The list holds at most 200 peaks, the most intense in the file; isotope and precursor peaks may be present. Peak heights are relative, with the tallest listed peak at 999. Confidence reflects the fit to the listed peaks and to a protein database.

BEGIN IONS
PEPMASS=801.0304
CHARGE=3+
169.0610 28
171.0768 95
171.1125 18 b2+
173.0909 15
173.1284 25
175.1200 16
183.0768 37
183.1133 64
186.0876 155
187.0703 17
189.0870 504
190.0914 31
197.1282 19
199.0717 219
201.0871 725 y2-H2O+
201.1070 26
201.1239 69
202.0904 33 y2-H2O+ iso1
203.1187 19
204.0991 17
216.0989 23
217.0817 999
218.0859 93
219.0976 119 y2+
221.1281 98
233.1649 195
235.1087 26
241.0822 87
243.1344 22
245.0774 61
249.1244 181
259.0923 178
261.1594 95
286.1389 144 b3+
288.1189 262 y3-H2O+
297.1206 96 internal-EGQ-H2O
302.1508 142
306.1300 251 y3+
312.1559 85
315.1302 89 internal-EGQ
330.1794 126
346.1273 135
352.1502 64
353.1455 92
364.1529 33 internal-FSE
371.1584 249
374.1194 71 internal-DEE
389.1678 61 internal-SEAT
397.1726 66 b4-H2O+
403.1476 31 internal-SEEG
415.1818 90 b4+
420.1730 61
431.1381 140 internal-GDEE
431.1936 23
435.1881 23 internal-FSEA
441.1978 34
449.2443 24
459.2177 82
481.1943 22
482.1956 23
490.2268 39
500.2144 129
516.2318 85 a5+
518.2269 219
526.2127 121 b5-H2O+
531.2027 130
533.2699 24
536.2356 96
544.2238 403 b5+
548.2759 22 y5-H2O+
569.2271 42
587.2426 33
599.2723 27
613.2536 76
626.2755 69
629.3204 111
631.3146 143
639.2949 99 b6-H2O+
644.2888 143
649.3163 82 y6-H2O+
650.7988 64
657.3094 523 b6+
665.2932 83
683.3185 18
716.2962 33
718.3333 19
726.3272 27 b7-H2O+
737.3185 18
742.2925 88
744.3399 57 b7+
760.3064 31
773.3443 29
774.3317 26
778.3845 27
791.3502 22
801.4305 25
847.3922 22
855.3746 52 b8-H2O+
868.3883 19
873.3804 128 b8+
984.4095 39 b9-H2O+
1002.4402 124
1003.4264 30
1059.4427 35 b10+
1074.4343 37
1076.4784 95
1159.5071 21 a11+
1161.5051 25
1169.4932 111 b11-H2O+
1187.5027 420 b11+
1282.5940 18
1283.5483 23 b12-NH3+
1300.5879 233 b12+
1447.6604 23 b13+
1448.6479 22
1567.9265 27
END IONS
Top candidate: IGDEEISEEGQLFSEATFISEA
Confidence: 0.90
Also possible: none
PTMs: none; Precursor mass error: -6.8 ppm; Intensity explained: 41%; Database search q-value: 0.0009; Precursor neutral mass: 2400.069 Da

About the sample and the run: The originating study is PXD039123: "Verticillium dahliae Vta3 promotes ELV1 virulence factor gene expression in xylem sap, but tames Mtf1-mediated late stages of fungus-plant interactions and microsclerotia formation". Sample organism: Verticillium dahliae JR2. Experimental condition: strain: JR2; material: mycelium; medium: potato dextrose medium; time: 5 days growth; extract: GFP-Trap pull-down eluate. Proteolysis: trypsin. The data come from Q Exactive HF. Fragment peaks have been charge-reduced to 1+ wherever their charge could be determined.